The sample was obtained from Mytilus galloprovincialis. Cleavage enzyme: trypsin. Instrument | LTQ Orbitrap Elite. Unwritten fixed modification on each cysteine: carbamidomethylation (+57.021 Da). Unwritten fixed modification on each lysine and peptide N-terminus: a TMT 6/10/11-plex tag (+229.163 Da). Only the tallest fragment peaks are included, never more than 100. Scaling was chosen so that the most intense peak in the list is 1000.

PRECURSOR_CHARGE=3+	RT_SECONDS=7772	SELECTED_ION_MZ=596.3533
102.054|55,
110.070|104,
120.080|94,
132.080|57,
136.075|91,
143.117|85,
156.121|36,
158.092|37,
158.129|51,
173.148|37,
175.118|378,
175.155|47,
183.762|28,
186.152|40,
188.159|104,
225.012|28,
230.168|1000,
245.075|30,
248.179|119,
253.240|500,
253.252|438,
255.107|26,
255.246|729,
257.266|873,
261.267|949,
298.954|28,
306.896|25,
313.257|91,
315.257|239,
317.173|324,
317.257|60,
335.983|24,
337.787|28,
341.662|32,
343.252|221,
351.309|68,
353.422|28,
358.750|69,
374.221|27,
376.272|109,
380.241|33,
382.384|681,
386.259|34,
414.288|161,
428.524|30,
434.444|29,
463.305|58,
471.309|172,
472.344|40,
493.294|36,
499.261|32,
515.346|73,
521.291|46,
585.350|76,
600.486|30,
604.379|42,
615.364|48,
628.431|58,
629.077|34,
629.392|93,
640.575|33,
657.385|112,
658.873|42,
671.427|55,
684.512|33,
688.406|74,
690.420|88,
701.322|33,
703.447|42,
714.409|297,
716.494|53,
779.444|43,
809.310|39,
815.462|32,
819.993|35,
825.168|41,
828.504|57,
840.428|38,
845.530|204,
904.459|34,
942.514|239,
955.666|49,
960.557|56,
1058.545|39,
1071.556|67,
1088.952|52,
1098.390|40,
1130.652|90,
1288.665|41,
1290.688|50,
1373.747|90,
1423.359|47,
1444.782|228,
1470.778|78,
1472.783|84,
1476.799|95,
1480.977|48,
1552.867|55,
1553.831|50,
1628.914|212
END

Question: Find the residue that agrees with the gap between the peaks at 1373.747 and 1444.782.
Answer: The gap amounts to 71.035; the matching residue is alanine (A) at residue mass 71.037.

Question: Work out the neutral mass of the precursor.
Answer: Computed: 1786.038 Da. Method: (m/z − 1.00728) × 3.

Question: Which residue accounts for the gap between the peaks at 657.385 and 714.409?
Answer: The residue matching the gap of 57.024 is glycine (G), residue mass 57.021.

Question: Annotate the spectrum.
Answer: y1 +R = 175.118; y4 +ALK = 716.494; y4^2 = 358.750; y5 +E = 845.530; y6 +D = 960.557; y8 +GL = 1130.652; y9^2 +W = 658.873; y10 +G = 1373.747; y11 +A = 1444.782; b1 +I = 343.252; b2 +A = 414.288; b3 +G = 471.309; b4 +W = 657.385; b5 +G = 714.409; b7 +LD = 942.514; b8 +E = 1071.556; y1-NH3 = 158.092; y2-NH3 = 515.346; y3-NH3 = 628.431; y5-NH3 = 828.504; a1 = 315.257; a4 = 629.392; E immonium = 102.054; intact tag = 230.168

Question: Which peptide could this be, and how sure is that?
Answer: IAGWGLDEALKR (high, 99%)

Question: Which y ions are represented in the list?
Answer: y1, y4, y5, y6, y8, y9, y10 and y11.